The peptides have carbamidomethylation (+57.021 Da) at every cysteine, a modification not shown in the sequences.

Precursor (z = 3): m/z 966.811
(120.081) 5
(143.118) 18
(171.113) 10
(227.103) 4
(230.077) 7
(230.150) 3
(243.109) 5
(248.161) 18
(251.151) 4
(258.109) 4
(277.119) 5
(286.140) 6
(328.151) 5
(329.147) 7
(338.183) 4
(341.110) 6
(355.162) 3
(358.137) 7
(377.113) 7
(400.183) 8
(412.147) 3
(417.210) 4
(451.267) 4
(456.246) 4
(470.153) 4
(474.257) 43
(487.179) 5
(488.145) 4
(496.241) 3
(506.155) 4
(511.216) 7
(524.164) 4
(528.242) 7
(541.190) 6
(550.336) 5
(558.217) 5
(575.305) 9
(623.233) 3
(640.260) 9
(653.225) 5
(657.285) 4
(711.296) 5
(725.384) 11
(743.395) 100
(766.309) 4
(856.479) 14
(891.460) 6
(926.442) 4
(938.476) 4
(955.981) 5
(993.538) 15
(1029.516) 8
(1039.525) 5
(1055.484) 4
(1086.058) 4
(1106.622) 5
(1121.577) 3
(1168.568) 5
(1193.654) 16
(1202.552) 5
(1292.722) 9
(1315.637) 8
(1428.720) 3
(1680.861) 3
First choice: AVDNQEALFETCDIVSLHIPATPETK
How sure: 99%
Other possibilities: -
Share of listed intensity explained: 82%
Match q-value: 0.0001
Observed mass: 2897.411 Da
Interpreted peaks: 120.081 is immonium F, 143.118 is a2, 171.113 is b2, 227.103 is int PE, 230.077 is int DN, 230.150 is y2-18, 243.109 is int NQ, 248.161 is y2, 251.151 is int LH, 258.109 is int QE, 277.119 is int FE, 286.140 is b3, 328.151 is int TPE, 329.147 is int VDN, 338.183 is int SLH, 358.137 is int DNQ, 377.113 is int TCD, 400.183 is b4, 451.267 is int SLHI, 456.246 is y4-18, 474.257 is y4, 487.179 is int DNQE, 496.241 is int PATPE, 506.155 is int ETCD, 511.216 is b5-17, 528.242 is b5, 575.305 is y5, 640.260 is b6-17, 657.285 is b6, 711.296 is b7-17, 725.384 is y7-18, 743.395 is y7, 856.479 is y8, 891.460 is y16(2+), 955.981 is y17(2+), 993.538 is y9, 1029.516 is y18(2+), 1086.058 is y19(2+), 1106.622 is y10, 1121.577 is y20(2+), 1193.654 is y11, 1292.722 is y12, 1680.861 is y15

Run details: The specimen is from Prevotella intermedia ATCC 25611 = DSM 20706. Conditions of this sample: strain: ATCC 25611. Digested with trypsin. Spectra from Orbitrap Fusion Lumos.